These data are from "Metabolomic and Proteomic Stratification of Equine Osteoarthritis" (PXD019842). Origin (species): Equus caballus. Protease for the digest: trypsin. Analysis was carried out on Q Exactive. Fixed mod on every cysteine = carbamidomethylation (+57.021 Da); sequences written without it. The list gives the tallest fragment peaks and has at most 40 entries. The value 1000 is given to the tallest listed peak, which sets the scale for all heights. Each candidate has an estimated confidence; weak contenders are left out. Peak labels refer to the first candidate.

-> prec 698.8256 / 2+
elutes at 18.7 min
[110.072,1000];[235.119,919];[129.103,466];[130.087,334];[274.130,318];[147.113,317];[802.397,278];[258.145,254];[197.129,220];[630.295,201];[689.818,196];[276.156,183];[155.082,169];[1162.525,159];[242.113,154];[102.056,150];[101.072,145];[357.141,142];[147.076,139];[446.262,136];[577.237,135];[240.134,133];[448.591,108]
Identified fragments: immonium E 102.056, immonium H 110.072, y1-H2O 129.103, y1-NH3 130.087, y1 147.113, int PG 155.082, b2 235.119, int PGS 242.113, y2-H2O 258.145, b3-H2O 274.130, y2 276.156, int PGSD 357.141, y4 446.262, b6-H2O 577.237, y13 2+ 630.295, parent-H2O 2+ 689.818, y8 802.397, y12 1162.525
Best candidate: HPGSSEPGSDGLQ[+0.9840]K
Match probability: 0.90
Mods: deamidation on Q13 | Molecular formula: C57H89N17O24 | Calculated mass: 1395.6266 Da | Measured neutral mass: 1395.637 Da | Residues whose order the peaks leave open: G3-E6, P7-D10, G11-L12